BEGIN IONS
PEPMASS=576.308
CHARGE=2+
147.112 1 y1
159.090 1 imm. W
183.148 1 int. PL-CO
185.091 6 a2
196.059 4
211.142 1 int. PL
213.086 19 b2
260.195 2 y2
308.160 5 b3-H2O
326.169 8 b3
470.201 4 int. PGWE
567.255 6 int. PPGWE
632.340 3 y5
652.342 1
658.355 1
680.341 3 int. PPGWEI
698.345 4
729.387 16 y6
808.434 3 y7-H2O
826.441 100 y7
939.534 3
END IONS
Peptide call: DPLPPGWEIK, probability 99%
Formula: C55H82N12O15
Calculated monoisotopic mass: 1150.6023 Da
Backbone bonds with an ion: 6 of 9
From protein: BAG family molecular chaperone regulator 3 (BAG3, O95817)
Residues: 20-29

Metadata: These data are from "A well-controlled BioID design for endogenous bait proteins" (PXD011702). Biological source: Homo sapiens. Sample conditions: strain: HCT116; material: cells; treatment: doxorubicin and biotin; dose: doxorubicin 1 µM; biotin 50 µM; time: 24 h; medium: McCoy's 5A with dialyzed FBS; extract: streptavidin enrichment of biotinylated proteins. The protease used was trypsin. Acquisition instrument: Q Exactive. Where isotope peaks gave a fragment's charge, it was converted to its singly charged m/z.